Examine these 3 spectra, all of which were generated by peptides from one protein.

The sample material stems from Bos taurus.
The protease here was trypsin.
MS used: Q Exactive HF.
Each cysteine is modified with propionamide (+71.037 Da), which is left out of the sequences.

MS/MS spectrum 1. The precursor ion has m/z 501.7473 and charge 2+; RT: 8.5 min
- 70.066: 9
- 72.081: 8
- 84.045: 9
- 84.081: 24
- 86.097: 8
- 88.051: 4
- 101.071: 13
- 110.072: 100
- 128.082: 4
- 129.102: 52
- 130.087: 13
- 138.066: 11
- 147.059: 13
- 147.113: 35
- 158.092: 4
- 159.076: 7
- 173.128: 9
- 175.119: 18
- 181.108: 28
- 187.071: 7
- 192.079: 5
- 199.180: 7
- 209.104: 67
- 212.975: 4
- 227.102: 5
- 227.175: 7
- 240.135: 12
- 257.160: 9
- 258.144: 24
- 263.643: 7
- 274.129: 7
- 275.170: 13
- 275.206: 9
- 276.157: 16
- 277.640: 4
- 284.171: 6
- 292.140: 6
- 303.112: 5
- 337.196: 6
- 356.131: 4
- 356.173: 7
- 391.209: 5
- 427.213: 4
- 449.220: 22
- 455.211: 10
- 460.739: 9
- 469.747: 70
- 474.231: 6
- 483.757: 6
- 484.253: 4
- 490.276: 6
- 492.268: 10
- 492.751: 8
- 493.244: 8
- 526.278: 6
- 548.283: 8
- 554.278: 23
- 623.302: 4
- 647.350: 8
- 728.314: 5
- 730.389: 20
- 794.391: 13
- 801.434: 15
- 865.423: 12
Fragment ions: 147.113 y1 +K, 275.170 y2 +Q, 449.220 y3 +C, 548.283 y4 +V, 647.350 y5 +V, 794.391 y6 +M(+15.99), 865.423 y7 +A, 209.104 b2 +HA, 455.211 b4 +M(+15.99)V, 554.278 b5 +V, 277.640 b5++, 728.314 b6 +C, 129.102 y1-H2O, 130.087 y1-NH3, 257.160 y2-H2O, 258.144 y2-NH3, 730.389 y6-CH4SO, 292.140 b3-CH4SO, 391.209 b4-CH4SO, 490.276 b5-CH4SO, 181.108 a2, 427.213 a4, 526.278 a5, 469.747 precursor-CH4SO++, 492.751 precursor-H2O++, 303.112 internal CQ, 72.081 immonium V, 84.045 immonium Q-NH3, 84.081 immonium K-NH3, 101.071 immonium Q, 110.072 immonium H
Peptide: HAM(+15.99)VVCQK
Confidence: 0.99

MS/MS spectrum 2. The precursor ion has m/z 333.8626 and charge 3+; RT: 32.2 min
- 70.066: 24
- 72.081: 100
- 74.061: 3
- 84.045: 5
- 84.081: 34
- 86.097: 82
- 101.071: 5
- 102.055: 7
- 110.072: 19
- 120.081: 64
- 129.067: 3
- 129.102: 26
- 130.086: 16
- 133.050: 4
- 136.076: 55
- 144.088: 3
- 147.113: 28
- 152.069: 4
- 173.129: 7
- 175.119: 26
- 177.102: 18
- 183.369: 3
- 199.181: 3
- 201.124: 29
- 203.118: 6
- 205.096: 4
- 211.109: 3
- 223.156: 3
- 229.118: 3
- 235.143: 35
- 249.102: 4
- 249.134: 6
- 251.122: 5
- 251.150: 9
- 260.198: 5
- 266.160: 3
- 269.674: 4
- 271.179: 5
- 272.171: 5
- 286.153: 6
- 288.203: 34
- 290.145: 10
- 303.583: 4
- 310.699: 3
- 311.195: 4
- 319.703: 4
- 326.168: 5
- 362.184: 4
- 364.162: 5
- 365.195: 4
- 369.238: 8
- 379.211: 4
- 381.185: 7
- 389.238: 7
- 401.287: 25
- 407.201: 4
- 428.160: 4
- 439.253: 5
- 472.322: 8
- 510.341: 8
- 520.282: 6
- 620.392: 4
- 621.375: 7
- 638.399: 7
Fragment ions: 175.119 y1 +R, 288.203 y2 +I, 401.287 y3 +I, 472.322 y4 +A, 266.160 b2 +KH, 381.185 b3 +D, 271.179 y2-NH3, 249.134 b2-NH3, 364.162 b3-NH3, 84.081 immonium K-NH3, 86.097 immonium L/I, 110.072 immonium H, 120.081 immonium F
Peptide: KHDFAIIR
Confidence: 0.99

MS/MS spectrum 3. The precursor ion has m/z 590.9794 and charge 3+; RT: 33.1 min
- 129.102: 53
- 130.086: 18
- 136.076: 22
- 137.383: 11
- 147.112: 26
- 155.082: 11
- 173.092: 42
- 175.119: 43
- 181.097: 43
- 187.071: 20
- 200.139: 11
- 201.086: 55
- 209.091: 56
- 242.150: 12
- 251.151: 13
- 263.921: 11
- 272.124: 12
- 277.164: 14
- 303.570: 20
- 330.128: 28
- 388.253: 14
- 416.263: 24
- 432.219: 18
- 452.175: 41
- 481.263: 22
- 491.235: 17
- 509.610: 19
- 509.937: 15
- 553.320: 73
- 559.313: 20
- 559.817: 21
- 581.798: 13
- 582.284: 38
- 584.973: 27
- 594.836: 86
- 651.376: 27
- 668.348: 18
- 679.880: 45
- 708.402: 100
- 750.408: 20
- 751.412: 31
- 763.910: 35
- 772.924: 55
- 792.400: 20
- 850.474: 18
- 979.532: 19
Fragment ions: 175.119 y1 +R, 416.263 y4 +GLA, 553.320 y5 +H, 277.164 y5++, 668.348 y6 +D, 481.263 y9++ +PPV, 559.313 y10++ +R, 594.836 y11++ +A, 651.376 y12++ +L, 679.880 y13++ +G, 708.402 y14++ +G, 772.924 y15++ +E, 763.910 y15-H2O++, 209.091 b2-H2O, 452.175 b5-H2O, 792.400 b8-H2O, 584.973 precursor-H2O+++, 187.071 internal EG, 242.150 internal GLA, 559.817 y10++ M+1
Peptide: EPEGGLARPPVDHGLAR
Confidence: 0.99

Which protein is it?
2-oxoadipate dehydrogenase complex component E1 (DHTKD1, A0A3Q1M6S6).

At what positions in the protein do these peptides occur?
EPEGGLARPPVDHGLAR (43-59), HAMVVCQK (606-613), KHDFAIIR (828-835).

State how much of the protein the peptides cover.
The peptides cover 33 of the 921 residues, i.e. 4%.